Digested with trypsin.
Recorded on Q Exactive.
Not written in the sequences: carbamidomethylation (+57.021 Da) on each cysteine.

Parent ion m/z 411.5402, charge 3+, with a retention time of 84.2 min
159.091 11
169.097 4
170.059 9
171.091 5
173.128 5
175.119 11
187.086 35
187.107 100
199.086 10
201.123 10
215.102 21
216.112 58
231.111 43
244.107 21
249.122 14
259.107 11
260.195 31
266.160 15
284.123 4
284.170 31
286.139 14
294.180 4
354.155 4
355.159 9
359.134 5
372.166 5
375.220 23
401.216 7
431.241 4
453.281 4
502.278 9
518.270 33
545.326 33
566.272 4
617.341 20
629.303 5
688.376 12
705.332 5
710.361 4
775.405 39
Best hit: GWDVSAVSFHK (secure)
PTMs: none | Chemical formula: C57H81N15O16 | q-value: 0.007 | Neutral mass: 1231.599 Da
Labelled peaks: y2 (284.17), y3 (431.24), y4 (518.27), y5 (617.34), y6 (688.38), y7 (775.41), b2 (244.11), b3 (359.13), y2-H2O (266.16), a2 (216.11), int. SFH-H2O (354.16), int. SFH (372.17), imm(W) (159.09)